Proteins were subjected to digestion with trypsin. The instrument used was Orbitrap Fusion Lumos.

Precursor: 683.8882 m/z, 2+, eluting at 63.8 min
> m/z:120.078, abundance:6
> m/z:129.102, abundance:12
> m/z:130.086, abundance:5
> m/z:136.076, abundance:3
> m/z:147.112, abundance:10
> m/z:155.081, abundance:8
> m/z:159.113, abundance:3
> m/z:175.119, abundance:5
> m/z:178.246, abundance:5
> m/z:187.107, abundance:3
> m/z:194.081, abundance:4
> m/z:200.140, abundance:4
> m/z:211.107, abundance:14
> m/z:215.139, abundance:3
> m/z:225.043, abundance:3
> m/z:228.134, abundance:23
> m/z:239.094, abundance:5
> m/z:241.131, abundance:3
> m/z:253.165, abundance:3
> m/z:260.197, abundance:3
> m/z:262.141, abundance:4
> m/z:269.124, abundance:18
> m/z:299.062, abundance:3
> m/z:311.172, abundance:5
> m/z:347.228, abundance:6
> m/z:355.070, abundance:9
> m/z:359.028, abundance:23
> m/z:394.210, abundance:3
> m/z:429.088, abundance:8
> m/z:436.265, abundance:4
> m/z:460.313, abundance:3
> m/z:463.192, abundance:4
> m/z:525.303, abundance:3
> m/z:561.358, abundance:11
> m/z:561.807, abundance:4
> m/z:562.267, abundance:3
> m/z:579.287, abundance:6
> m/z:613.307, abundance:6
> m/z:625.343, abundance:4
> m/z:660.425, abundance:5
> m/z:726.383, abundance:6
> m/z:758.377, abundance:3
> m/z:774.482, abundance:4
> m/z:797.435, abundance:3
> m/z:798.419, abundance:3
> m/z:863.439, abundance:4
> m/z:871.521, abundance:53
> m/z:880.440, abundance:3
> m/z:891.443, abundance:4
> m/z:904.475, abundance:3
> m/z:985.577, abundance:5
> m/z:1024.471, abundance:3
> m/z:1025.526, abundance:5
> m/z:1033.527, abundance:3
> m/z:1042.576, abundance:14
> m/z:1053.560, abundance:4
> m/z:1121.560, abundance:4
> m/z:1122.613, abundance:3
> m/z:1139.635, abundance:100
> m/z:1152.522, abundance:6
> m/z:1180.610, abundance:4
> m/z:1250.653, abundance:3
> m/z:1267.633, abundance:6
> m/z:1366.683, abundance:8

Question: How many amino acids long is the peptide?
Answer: Its length is 13 residues.

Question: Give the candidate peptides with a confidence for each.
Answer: VQPGNPNVTLSLK - very strong, 99%

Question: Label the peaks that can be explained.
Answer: y1 (147.112), y2 (260.197), y3 (347.228), y4 (460.313), y5 (561.358), y6 (660.425), y7 (774.482), y8 (871.521), y8++ (436.265), y9 (985.577), y10 (1042.576), y11 (1139.635), b2 (228.134), y1-H2O (129.102), y1-NH3 (130.086), y11-NH3 (1122.613), y11-NH3++ (561.807), y12-NH3 (1250.653), y12-H2O++ (625.343), b2-NH3 (211.107), a2 (200.140), internal-PG (155.081), internal-TL (215.139), internal-PGN (269.124), internal-PNV (311.172), internal-PNVTL (525.303), internal-PGNPNV (579.287)

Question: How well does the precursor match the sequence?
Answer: The m/z calculates to 683.8881, so the error is +0.2 ppm.

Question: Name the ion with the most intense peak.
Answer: At m/z 1139.635 the ion is y11, which denotes the last 11 residues (PGNPNVTLSLK), charge 1+.

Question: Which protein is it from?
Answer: AP complex subunit beta (g.34302, A0A1B6GJW3, Cuerna arida), residues 885 to 897.